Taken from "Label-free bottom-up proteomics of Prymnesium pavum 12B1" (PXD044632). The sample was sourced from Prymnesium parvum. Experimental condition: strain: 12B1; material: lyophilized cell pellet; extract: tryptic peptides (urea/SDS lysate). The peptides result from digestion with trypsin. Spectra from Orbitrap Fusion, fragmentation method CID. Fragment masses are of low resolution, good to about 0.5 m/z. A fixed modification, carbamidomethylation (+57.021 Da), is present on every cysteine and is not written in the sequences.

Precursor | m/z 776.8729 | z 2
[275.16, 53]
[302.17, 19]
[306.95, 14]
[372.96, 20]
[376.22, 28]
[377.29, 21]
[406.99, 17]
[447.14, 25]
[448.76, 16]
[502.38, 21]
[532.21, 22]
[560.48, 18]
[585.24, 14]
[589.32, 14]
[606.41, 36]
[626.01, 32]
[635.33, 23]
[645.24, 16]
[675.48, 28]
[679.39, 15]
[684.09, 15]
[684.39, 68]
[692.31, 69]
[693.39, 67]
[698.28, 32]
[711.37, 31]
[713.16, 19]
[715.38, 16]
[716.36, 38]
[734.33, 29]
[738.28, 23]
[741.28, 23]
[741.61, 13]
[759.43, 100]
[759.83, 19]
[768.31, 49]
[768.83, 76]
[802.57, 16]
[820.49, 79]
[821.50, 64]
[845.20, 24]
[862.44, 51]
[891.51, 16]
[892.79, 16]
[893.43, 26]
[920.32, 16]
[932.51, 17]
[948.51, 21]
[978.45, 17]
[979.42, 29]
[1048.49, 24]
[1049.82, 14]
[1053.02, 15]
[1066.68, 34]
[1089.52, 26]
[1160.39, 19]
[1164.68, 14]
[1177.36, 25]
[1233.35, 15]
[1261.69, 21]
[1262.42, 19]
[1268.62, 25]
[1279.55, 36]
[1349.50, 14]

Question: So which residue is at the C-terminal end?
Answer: K (lysine).

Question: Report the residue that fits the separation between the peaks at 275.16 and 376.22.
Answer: Difference 101.06, in line with threonine (T) (residue mass 101.05).

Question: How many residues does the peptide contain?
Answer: It has 17 residues.

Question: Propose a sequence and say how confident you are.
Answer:
1. SVVSDSSAQSSAATAGK, probability 99%

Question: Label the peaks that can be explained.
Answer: 275.16 y3; 376.22 y4; 447.14 y5; 692.31 y8; 820.49 y9; 891.51 y10; 978.45 y11; 684.09 y15²⁺; 948.51 b10; 1048.49 y12-NH3; 715.38 b8-H2O; 1089.52 b12-NH3; 768.83 precursor-NH3²⁺

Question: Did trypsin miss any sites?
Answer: No.

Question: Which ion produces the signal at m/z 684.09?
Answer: At m/z 684.09 the ion is y15²⁺, which denotes the last 15 residues (VSDSSAQSSAATAGK), charge 2+.

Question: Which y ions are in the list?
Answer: y3, y4, y5, y8, y9, y10, y11 and y15.